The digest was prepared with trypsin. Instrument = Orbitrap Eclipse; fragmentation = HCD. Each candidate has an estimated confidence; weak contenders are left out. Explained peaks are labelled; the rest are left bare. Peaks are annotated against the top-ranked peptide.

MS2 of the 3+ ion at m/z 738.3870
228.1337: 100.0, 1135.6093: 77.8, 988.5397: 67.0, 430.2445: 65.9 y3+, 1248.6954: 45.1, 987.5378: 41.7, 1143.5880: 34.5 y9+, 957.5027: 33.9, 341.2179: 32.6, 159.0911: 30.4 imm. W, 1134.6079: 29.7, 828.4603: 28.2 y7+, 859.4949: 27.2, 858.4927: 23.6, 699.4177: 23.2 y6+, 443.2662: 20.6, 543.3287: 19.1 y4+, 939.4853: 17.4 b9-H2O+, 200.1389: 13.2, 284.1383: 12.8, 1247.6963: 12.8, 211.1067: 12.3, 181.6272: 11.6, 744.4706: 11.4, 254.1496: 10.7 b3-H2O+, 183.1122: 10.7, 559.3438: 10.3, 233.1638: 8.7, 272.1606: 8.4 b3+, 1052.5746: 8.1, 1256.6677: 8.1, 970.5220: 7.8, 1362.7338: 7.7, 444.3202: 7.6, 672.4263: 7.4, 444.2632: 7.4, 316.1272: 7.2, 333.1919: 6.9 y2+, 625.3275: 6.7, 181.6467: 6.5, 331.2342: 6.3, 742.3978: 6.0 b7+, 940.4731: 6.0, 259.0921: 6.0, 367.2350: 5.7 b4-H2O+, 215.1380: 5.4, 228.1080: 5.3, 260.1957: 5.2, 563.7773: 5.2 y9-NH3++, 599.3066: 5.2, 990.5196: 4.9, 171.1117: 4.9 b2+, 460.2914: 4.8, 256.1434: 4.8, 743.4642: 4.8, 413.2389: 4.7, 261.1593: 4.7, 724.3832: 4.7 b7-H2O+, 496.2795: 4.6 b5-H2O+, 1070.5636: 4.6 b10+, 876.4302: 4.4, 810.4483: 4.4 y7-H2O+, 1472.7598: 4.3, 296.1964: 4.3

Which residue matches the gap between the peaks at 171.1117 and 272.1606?
A difference of 101.0489 is observed; it matches threonine (T), residue mass 101.0477.

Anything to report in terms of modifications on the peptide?
None to report.

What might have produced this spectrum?
GLTLEEVNTLWEEGVLPWK, firm
Probable second peptide in the scan: LNLFEDAIDLALK (2+), giving b2+ 228.1337, y2+ 260.1957, y3+ 331.2342, b3+ 341.2179, y4+ 444.3202, y5+ 559.3438, y6+ 672.4263, y7+ 743.4642, y8+ 858.4927, y9+ 987.5378, y10+ 1134.6079